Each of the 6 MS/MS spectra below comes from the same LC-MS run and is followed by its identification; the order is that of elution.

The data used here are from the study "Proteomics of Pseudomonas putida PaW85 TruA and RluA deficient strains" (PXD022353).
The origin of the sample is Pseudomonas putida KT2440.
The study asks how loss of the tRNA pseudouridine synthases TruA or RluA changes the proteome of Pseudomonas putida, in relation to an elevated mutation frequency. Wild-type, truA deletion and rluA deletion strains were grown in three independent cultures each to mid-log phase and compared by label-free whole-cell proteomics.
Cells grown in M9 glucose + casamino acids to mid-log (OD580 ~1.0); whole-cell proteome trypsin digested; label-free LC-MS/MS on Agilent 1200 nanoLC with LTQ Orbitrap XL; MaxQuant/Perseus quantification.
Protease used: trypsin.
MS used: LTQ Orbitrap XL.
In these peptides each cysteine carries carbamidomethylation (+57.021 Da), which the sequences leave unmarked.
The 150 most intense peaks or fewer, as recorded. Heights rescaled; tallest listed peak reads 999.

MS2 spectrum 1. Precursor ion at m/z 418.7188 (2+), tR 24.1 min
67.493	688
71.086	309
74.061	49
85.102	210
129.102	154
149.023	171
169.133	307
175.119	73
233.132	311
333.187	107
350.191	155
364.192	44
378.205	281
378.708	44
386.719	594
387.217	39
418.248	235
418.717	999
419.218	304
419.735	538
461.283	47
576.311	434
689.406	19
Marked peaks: 175.119 = y1, 333.187 = y3, 461.283 = y4, 576.311 = y5, 233.132 = a2, 386.719 = parent-CH4SO²⁺, 418.717 = parent²⁺, 387.217 = parent-CH4SO²⁺ isotope, 419.218 = parent²⁺ isotope
Rank 1: M(ox)LDKASR
Confidence in the match: firm, 99%
Next best: none

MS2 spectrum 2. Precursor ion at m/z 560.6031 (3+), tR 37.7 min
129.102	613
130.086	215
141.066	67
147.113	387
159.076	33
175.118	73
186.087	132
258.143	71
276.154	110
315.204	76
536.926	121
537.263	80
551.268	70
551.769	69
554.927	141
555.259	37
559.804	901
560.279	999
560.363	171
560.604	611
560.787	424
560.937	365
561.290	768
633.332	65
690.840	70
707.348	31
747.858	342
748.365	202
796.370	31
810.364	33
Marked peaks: 147.113 = y1, 276.154 = y2, 633.332 = y10²⁺, 690.840 = y11²⁺, 747.858 = y12²⁺, 536.926 = y13³⁺, 186.087 = b2, 129.102 = y1-H2O, 130.086 = y1-NH3, 258.143 = y2-H2O, 796.370 = y13-NH3²⁺, 554.927 = parent-NH3³⁺, 560.604 = parent³⁺, 537.263 = y13³⁺ isotope, 555.259 = parent-NH3³⁺ isotope, 560.937 = parent³⁺ isotope, 748.365 = y12²⁺ isotope
Rank 1: ANNDQKRDEGYIEK
Confidence in the match: good, 90%
Next best: none

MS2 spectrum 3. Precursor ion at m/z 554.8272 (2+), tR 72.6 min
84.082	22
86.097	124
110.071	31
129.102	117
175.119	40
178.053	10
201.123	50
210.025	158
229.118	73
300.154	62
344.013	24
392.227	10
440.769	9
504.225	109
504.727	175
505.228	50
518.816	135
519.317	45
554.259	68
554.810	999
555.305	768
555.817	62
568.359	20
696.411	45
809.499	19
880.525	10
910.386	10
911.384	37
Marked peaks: 568.359 = y5, 696.411 = y6, 809.499 = y7, 880.525 = y8, 440.769 = y8²⁺, 229.118 = b2, 300.154 = b3, 129.102 = y1-H2O, 201.123 = a2, 84.082 = imm K-NH3, 86.097 = imm L/I
Rank 1: DLALQARPPK
Confidence in the match: good, 90%
Next best: none

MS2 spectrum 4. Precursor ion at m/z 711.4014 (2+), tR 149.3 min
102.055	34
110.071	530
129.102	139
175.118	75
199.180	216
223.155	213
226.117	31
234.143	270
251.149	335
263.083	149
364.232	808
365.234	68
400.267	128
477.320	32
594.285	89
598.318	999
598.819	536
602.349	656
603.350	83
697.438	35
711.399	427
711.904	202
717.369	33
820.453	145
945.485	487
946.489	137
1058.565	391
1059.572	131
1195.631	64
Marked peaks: 234.143 = y2, 602.349 = y6, 717.369 = y7, 945.485 = y9, 1058.565 = y10, 1195.631 = y11, 598.318 = y11²⁺, 364.232 = b3, 477.320 = b4, 820.453 = b7, 129.102 = y1-H2O, 199.180 = a2, 711.399 = parent²⁺, 223.155 = internal IH-CO, 251.149 = internal IH, 110.071 = imm H, 365.234 = b3 isotope, 598.819 = y11²⁺ isotope, 603.350 = y6 isotope, 711.904 = parent²⁺ isotope, 946.489 = y9 isotope, 1059.572 = y10 isotope
Rank 1: IIHIDIDPASISK
Confidence in the match: firm, 99%
Next best: none

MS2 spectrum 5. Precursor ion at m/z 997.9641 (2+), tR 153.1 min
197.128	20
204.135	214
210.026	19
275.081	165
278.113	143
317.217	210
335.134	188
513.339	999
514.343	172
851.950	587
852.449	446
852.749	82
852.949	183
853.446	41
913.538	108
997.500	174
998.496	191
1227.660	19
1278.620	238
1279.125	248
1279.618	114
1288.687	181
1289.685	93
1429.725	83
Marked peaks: 204.135 = y2, 317.217 = y3, 513.339 = y5, 913.538 = y9, 1227.660 = y11, 1429.725 = y13, 275.081 = b3, 197.128 = internal VP, 514.343 = y5 isotope
Rank 1: GGCYQSDWQAETVPVIGK
Confidence in the match: good, 90%
Next best: none

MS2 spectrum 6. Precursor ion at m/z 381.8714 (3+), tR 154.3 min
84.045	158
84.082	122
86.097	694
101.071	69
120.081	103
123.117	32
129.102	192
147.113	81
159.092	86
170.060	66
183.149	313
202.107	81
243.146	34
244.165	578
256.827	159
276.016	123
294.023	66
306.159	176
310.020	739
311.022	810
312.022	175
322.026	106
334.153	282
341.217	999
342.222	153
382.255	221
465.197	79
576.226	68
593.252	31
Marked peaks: 147.113 = y1, 244.165 = y2, 341.217 = y3, 334.153 = b2, 465.197 = b3, 593.252 = b4, 129.102 = y1-H2O, 576.226 = b4-NH3, 306.159 = a2, 84.045 = imm Q-NH3, 84.082 = imm K-NH3, 86.097 = imm L/I, 101.071 = imm Q, 120.081 = imm F, 159.092 = imm W, 342.222 = y3 isotope
Rank 1: WFMQPIPPK
Confidence in the match: firm, 99%
Next best: none